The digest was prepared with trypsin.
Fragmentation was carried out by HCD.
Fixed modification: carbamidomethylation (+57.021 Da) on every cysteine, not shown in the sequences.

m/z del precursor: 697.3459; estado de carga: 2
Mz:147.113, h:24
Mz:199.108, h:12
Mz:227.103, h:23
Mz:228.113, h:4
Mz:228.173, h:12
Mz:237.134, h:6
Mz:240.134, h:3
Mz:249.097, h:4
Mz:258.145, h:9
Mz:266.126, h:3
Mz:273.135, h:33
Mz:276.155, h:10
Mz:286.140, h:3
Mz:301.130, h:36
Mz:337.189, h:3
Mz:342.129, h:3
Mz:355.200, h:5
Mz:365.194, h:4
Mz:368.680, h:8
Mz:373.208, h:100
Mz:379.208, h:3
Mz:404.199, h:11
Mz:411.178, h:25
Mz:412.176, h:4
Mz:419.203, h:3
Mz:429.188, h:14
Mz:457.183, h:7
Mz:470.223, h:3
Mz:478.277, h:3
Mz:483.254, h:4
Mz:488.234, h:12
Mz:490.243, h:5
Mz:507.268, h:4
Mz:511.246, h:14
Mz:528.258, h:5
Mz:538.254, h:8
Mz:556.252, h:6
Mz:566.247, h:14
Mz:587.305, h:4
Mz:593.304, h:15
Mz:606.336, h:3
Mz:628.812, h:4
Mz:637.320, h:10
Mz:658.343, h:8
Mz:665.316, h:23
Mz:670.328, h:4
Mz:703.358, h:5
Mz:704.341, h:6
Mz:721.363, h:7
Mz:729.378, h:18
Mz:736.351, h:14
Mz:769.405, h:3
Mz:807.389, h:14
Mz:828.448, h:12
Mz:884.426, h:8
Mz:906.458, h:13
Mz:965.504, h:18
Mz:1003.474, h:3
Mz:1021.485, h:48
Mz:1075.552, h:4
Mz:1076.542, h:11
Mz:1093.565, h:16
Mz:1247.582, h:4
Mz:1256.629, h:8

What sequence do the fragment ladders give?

Given a precursor m/z of 697.3459 and a charge of 2+, the neutral mass equals 1392.677 Da.

y series, read from the C-terminus, beginning at water plus a proton (19.018):
y1 147.113: +128.095 = K
y2 276.155: +129.042 = E
y3 373.208: +97.053 = P
y4 488.234: +115.026 = D
y5 587.305: +99.071 = V
y6 658.343: +71.038 = A
y7 729.378: +71.035 = A
y8 828.448: +99.070 = V
y9 965.504: +137.056 = H
y10 1093.565: +128.061 = Q
y11 1256.629: +163.064 = Y
Intact peptide (MH+) less the final y ion: 137.06 = H

The b ladder begins at 1.007 (a proton) and is read from the N-terminus:
b2 301.130: +300.123 = tentatively H + Y, or N + W, order unknown
b3 429.188: +128.058 = Q
b4 566.247: +137.059 = H
b5 665.316: +99.069 = V
b6 736.351: +71.035 = A
b7 807.389: +71.038 = A
b8 906.458: +99.069 = V
b9 1021.485: +115.027 = D
b11 1247.582: +226.097 = tentatively E + P, order unknown
From the final b ion to the whole peptide (MH+ minus water): 128.09 = K

Result: HYQHVAAVDPEK, 1392.679 Da (calculated).

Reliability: high, 99%
Fragment ions:
mz,ion
147.113,y1
199.108,internal-PE-CO
227.103,internal-PE
237.134,internal-HV
258.145,y2-H2O
266.126,internal-QH
273.135,a2
276.155,y2
286.140,internal-AVD
301.130,b2
342.129,internal-DPE
355.200,y3-H2O
365.194,y7 2+
368.680,b6 2+
373.208,y3
379.208,internal-HVAA
404.199,b7 2+
411.178,b3-H2O
429.188,b3
470.223,y4-H2O
483.254,y9 2+
488.234,y4
511.246,b9 2+
528.258,internal-YQHV
538.254,a4
566.247,b4
587.305,y5
628.812,y11 2+
637.320,a5
658.343,y6
665.316,b5
729.378,y7
736.351,b6
807.389,b7
828.448,y8
906.458,b8
965.504,y9
1003.474,b9-H2O
1021.485,b9
1075.552,y10-H2O
1076.542,y10-NH3
1093.565,y10
1247.582,b11
1256.629,y11